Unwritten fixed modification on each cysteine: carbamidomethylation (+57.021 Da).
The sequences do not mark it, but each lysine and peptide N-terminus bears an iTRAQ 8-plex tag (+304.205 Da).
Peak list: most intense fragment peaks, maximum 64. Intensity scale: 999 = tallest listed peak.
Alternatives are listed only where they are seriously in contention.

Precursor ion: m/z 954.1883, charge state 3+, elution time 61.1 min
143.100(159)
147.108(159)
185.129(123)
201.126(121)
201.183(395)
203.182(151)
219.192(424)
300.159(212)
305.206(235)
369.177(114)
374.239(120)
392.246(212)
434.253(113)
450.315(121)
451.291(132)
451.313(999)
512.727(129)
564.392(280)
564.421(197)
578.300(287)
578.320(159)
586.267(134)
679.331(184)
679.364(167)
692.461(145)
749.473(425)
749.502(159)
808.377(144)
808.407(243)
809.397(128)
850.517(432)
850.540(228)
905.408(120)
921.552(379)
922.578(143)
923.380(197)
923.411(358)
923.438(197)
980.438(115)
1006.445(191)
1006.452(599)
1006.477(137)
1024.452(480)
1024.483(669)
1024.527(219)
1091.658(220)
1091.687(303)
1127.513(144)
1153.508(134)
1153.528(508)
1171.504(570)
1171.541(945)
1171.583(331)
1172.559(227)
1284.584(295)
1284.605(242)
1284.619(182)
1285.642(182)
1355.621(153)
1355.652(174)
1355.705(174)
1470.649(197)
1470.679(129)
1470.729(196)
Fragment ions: y1 +K 451.313, y2 +I 564.392, y3 +Q 692.461, y4 +G 749.473, y5 +T 850.540, y6 +A 921.552, y8 +GL 1091.687, b1 +S 392.246, b3 +GE 578.300, b4 +T 679.364, b5 +E 808.407, b6 +D 923.438, b7 +T 1024.483, b8 +F 1171.541, b9 +I 1284.619, b10 +A 1355.652, b11 +D 1470.679, b6-H2O 905.408, b7-H2O 1006.452, b8-H2O 1153.528, internal IA 185.129
Proposed sequence: SGETEDTFIADLSVGLATGQIK (prob. 0.99)
Modifications: only the fixed ones
Chemical formula: C111[13C]14H206N30[15N]2O43
Theoretical neutral mass: 2859.5327 Da
Matched intensity: 45%
Bonds covered: 17 of 21
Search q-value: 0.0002
Neutral mass: 2859.543 Da

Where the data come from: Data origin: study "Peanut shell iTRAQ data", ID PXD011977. Sampled organism(s): Arachis hypogaea. Recorded for this sample: run type: fraction series; material: shell; extract: high-pH reversed-phase peptide fraction; itraq channels: mixed treatment conditions. Digestion: trypsin. Analysis was carried out on TripleTOF 5600.